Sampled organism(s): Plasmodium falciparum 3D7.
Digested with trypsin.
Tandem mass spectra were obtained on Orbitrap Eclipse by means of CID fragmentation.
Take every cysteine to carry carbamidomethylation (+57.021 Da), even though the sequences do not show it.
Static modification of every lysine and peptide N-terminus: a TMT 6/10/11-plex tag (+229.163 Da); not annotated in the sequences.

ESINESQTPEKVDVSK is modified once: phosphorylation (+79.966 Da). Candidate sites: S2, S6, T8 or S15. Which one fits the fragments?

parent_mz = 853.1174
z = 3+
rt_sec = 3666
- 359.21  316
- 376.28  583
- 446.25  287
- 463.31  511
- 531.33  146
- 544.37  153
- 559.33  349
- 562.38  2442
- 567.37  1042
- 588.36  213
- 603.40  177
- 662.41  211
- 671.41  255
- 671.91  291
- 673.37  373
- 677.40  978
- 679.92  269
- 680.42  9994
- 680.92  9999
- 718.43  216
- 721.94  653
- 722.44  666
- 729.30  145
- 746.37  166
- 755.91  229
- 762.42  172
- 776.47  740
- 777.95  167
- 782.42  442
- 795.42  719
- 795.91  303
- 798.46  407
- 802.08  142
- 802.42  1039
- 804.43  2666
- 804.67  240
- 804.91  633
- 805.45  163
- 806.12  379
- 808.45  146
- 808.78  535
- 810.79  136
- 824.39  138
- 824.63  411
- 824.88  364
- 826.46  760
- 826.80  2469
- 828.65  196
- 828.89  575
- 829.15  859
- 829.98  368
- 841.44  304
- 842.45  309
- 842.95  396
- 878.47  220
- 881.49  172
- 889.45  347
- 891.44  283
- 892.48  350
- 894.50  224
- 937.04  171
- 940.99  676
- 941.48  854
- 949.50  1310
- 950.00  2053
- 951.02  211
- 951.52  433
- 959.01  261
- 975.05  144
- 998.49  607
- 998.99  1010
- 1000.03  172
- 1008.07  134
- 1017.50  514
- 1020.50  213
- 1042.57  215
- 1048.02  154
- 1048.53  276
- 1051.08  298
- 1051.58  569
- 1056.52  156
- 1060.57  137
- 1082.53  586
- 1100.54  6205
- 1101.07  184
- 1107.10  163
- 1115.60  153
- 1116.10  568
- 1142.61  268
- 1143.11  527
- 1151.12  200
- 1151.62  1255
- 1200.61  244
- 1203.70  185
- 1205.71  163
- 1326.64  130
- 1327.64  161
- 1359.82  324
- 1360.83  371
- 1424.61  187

Ion evidence (b6+ at 889.45 and b7+ at 1017.50) fits T8, not S6. The signal assigned to b4+ at 673.37, b5+ at 802.42 and b7+ at 1017.50 is compatible with T8 and not with S2. Putting the modification on T8 matches y3+ at 562.38, y6++ at 567.37 and y8++ at 680.42; putting it on S15 does not. T8 carries the modification: ESINESQT[+79.9663]PEKVDVSK.

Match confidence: very strong
Fragment annotation: b1+ = 359.21, y1+ = 376.28, b2+ = 446.25, y2+ = 463.31, a3+ = 531.33, y3-H2O+ = 544.37, b3+ = 559.33, y3+ = 562.38, y6++ = 567.37, y8-H2O++ = 671.41, y8-H2O++ isotope = 671.91, b4+ = 673.37, y4+ = 677.40, y8++ = 680.42, y8++ isotope = 680.92, y9-H3PO4++ = 721.94, y9-H3PO4++ isotope = 722.44, y9-NH3++ = 762.42, y5+ = 776.47, internal PEKVD = 798.46, b5+ = 802.42, b11-H3PO4++ = 842.45, b11-H3PO4++ isotope = 842.95, y11++ = 878.47, b6+ = 889.45, b11++ = 891.44, b13-H3PO4++ = 949.50, b13-H3PO4++ isotope = 950.00, y13-H3PO4++ = 951.02, y13-H3PO4++ isotope = 951.52, b13++ = 998.49, b13++ isotope = 998.99, b7+ = 1017.50, b14++ = 1048.02, b14++ isotope = 1048.53, y15-H3PO4++ = 1051.08, y15-H3PO4++ isotope = 1051.58, b15-H2O++ = 1082.53, b8-H3PO4+ = 1100.54, b10-H3PO4+ = 1326.64, b10-H3PO4+ isotope = 1327.64, y8+ = 1359.82, y8+ isotope = 1360.83, b10+ = 1424.61